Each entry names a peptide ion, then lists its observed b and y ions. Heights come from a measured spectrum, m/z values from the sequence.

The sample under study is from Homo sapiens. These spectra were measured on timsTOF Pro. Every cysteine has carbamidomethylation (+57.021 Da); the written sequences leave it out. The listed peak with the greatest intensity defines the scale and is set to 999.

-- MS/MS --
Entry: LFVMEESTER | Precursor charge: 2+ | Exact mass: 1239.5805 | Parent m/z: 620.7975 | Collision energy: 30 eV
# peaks
(937.434) 449 <b8>
(836.386) 550 <b7>
(750.326) 999 <y6>
(749.354) 619 <b6>
(621.284) 859 <y5>
(620.311) 581 <b5>
(492.241) 713 <y4>
(405.209) 929 <y3>
(304.162) 790 <y2>

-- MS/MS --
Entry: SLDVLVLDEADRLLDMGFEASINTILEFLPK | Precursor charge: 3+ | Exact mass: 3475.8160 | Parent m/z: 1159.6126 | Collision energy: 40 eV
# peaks
(1309.655) 633 <b24++>
(1187.703) 284 <y10>
(1170.589) 142 <b11>
(1145.567) 377 <b21++>
(1102.051) 617 <b20++>
(1074.619) 213 <y9>
(1066.533) 295 <b19++>
(960.576) 207 <y8>
(928.477) 377 <b17++>
(905.476) 590 <y16++>
(899.966) 437 <b16++>
(859.529) 317 <y7>
(855.482) 333 <b8>
(839.956) 502 <y15++>
(834.446) 546 <b15++>
(746.445) 289 <y6>
(720.391) 530 <b13++>
(663.849) 431 <b12++>
(633.361) 175 <y5>
(528.303) 579 <b5>
(504.318) 519 <y4>
(415.219) 999 <b4>
(244.166) 426 <y2>

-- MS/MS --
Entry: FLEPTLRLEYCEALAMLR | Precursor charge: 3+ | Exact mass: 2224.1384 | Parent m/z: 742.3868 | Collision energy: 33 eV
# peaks
(1126.538) 381 <y9>
(1099.615) 166 <b9>
(1039.542) 324 <y17++>
(983.000) 494 <y16++>
(963.475) 83 <y8>
(918.479) 275 <y15++>
(803.444) 486 <y7>
(762.887) 290 <y12++>
(674.402) 377 <y6>
(631.843) 343 <b10++>
(628.294) 475 <y10++>
(603.365) 532 <y5>
(490.281) 38 <y4>
(487.255) 211 <b4>
(482.241) 347 <y8++>
(419.243) 332 <y3>
(390.202) 999 <b3>
(337.705) 686 <y6++>
(261.160) 494 <b2>

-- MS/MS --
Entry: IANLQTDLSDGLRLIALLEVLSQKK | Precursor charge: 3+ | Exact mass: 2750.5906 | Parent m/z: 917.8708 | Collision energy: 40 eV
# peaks
(1170.678) 687 <y21++>
(1131.657) 391 <b21++>
(1128.699) 412 <y10>
(1106.649) 518 <y20++>
(1057.662) 164 <y9>
(942.070) 523 <y17++>
(831.493) 264 <y7>
(812.457) 481 <b15++>
(702.451) 174 <y6>
(540.314) 317 <b5>
(490.298) 412 <y4>
(412.255) 999 <b4>

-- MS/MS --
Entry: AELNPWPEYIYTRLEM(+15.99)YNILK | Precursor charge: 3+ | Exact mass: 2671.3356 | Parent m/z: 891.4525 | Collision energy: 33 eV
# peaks
(1180.093) 999 <y18++>
(1123.072) 722 <y17++>
(1074.545) 405 <y16++>
(981.506) 648 <y15++>
(711.346) 493 <b6>
(525.267) 567 <b5>
(428.214) 628 <b4>
(399.215) 871 <y6++>
(314.171) 344 <b3>

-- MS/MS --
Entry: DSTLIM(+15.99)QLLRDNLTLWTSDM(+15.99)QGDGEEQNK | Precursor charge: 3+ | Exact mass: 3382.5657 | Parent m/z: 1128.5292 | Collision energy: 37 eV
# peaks
(1529.799) 403 <b13>
(1498.187) 418 <b26++>
(1353.522) 891 <y12>
(1340.633) 658 <b23++>
(1266.490) 279 <y11>
(1177.022) 929 <y20++>
(1117.062) 395 <b19++>
(1016.033) 194 <b17++>
(965.509) 573 <b16++>
(927.894) 658 <y16++>
(877.370) 891 <y15++>
(876.369) 619 <y8>
(872.469) 534 <b15++>
(820.828) 496 <y14++>
(765.403) 999 <b13++>
(727.789) 875 <y13++>
(708.861) 77 <b12++>
(704.321) 720 <y6>
(677.265) 666 <y12++>
(576.235) 643 <y10++>
(530.282) 867 <b5>
(518.257) 596 <y4>
(389.214) 705 <y3>
(261.156) 581 <y2>

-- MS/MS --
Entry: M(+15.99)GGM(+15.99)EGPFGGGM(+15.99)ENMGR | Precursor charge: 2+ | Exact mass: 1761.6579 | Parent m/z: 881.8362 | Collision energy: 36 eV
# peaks
(1286.449) 165 <b13>
(1225.509) 428 <y12>
(1168.487) 436 <y11>
(1157.406) 571 <b12>
(924.366) 368 <y9>
(896.328) 999 <b9>
(867.345) 180 <y8>
(839.306) 436 <b8>
(810.323) 518 <y7>
(753.302) 421 <y6>
(606.266) 721 <y5>
(595.185) 315 <b6>
(538.164) 443 <b5>
(477.224) 413 <y4>
(409.121) 203 <b4>
(363.181) 834 <y3>

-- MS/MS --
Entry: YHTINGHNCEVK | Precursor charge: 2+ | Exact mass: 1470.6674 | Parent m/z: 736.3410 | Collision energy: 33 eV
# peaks
(1226.501) 105 <b10>
(1171.552) 346 <y10>
(1097.458) 78 <b9>
(1070.505) 187 <y9>
(957.421) 540 <y8>
(937.427) 342 <b8>
(843.378) 358 <y7>
(823.385) 365 <b7>
(786.356) 155 <y6>
(686.326) 385 <b6>
(649.297) 144 <y5>
(629.304) 494 <b5>
(535.254) 222 <y4>
(515.261) 268 <b4>
(402.177) 793 <b3>
(301.130) 999 <b2>
(246.181) 525 <y2>

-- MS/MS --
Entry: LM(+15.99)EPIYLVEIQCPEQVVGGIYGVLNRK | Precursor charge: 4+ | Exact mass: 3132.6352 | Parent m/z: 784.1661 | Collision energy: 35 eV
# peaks
(1274.758) 243 <y12>
(1267.675) 403 <y22++>
(1175.690) 243 <y11>
(1129.602) 903 <y20++>
(1104.565) 410 <b9>
(1080.068) 563 <y19++>
(1076.621) 166 <y10>
(1015.546) 70 <y18++>
(975.522) 230 <b8>
(959.004) 819 <y17++>
(894.975) 999 <y16++>
(876.454) 577 <b7>
(849.494) 416 <y7>
(814.960) 551 <y15++>
(763.370) 621 <b6>
(686.431) 813 <y6>
(637.883) 589 <y12++>
(600.306) 468 <b5>
(538.814) 794 <y10++>
(530.341) 410 <y4>
(390.169) 596 <b3>

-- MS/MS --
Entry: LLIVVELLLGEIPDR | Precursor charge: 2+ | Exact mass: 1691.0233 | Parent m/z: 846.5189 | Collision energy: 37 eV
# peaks
(1253.710) 373 <y11>
(1154.642) 70 <y10>
(912.515) 500 <y8>
(893.607) 584 <b8>
(799.431) 274 <y7>
(780.523) 338 <b7>
(686.347) 478 <y6>
(629.325) 457 <y5>
(538.396) 633 <b5>
(500.283) 999 <y4>
(387.199) 366 <y3>
(340.259) 63 <b3>

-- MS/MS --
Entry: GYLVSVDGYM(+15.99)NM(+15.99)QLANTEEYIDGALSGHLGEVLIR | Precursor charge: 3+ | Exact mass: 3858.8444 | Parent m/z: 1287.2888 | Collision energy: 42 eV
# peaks
(1362.570) 207 <b12>
(1323.166) 675 <y24++>
(921.491) 693 <y17++>
(734.372) 567 <b7>
(597.354) 837 <y11++>
(500.355) 441 <y4>
(334.176) 189 <b3>
(221.092) 999 <b2>